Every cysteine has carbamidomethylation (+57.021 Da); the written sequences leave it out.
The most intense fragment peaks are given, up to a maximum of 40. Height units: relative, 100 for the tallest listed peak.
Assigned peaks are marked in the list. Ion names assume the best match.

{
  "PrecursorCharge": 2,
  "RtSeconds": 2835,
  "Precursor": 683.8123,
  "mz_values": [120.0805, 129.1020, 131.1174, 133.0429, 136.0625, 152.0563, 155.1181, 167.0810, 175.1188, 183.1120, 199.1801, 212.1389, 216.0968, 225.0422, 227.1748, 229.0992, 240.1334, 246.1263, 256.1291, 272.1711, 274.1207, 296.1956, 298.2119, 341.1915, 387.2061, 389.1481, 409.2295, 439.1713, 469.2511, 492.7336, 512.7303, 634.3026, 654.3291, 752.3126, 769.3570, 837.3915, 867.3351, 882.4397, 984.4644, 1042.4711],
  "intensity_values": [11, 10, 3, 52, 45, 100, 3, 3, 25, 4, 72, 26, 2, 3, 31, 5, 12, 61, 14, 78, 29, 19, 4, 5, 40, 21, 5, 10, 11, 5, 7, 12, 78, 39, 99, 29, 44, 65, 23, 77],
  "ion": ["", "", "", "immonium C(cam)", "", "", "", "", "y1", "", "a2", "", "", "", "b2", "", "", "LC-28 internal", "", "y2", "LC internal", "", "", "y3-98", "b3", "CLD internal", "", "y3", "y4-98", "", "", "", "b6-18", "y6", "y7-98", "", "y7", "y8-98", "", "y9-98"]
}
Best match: LLCLDGQQS(+79.97)PR - very high
PTMs: phosphorylation on S9; Chemical formula: C53H92N17O21PS; Mass error: -0.8 ppm; Explained intensity: 71%; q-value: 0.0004; Species: Homo sapiens; Observed mass: 1365.610 Da; Order not fixed by the main ion series: G6-Q8

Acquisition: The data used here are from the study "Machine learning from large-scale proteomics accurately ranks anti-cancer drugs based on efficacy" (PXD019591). The sample was sourced from Homo sapiens. Digestion: trypsin. Acquisition was done on Q Exactive Plus.